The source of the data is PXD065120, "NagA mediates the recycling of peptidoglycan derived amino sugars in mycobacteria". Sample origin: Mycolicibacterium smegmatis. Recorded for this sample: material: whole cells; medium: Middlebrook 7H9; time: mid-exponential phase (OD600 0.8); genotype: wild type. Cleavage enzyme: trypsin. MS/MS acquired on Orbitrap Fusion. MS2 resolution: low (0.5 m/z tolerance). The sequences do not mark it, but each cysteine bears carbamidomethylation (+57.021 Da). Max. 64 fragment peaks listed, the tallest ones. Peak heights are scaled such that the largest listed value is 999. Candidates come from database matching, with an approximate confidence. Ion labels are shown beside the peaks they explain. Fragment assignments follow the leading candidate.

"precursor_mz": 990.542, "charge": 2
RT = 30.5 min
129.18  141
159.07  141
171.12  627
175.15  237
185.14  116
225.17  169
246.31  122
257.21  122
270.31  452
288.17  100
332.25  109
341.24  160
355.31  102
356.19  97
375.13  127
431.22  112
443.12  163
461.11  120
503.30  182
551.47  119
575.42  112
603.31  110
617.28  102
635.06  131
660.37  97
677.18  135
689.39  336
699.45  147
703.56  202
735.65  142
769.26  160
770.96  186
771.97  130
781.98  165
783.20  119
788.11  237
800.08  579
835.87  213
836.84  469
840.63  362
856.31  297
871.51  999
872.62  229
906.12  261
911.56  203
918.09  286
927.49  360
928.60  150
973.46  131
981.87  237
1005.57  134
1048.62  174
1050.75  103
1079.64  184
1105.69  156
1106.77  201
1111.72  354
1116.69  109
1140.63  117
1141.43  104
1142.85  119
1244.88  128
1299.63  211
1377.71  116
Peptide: unassigned
Precursor neutral mass: 1979.069 Da